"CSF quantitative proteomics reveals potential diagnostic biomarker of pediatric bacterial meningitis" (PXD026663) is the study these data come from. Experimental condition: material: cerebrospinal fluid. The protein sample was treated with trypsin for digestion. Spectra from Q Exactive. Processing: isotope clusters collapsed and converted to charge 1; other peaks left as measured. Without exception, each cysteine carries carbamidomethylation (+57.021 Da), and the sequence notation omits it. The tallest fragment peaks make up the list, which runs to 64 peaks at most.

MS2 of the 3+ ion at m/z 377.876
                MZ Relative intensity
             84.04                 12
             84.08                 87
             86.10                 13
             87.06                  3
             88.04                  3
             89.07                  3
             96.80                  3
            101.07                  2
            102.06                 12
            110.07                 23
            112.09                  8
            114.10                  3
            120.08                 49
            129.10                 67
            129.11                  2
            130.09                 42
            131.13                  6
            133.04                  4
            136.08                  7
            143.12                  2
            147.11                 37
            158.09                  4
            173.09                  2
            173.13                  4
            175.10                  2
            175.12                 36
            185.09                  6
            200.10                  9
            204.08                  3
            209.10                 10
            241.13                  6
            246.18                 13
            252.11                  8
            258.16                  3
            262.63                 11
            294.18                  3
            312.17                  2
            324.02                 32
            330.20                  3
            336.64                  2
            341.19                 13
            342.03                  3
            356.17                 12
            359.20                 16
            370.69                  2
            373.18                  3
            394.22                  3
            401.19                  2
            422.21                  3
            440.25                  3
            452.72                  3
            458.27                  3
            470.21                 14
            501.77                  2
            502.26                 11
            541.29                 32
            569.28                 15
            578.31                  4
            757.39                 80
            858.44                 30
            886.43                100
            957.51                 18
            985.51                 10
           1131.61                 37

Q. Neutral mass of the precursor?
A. A neutral mass of 1130.606 Da follows from (m/z − 1.00728) × 3.

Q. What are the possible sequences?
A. TRDRLDEVK
ID confidence: 0.99

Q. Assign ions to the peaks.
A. imm. E-H2O 84.04; imm. K-NH3 84.08; imm. L/I 86.10; imm. D 88.04; imm. E 102.06; imm. R-NH3 112.09; y1-H2O 129.10; imm. R 129.11; y1-NH3 130.09; y1 147.11; b2-NH3 241.13; y2 246.18; b2 258.16; b6-NH3++ 370.69; b3 373.18; b6 757.39; a7 858.44; b7 886.43; a8 957.51; b8 985.51; p 1131.61

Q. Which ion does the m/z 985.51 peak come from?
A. The peak at m/z 985.51 comes from b8, that is, the first 8 residues (TRDRLDEV), charge 1+.

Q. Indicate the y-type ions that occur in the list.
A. y1 and y2.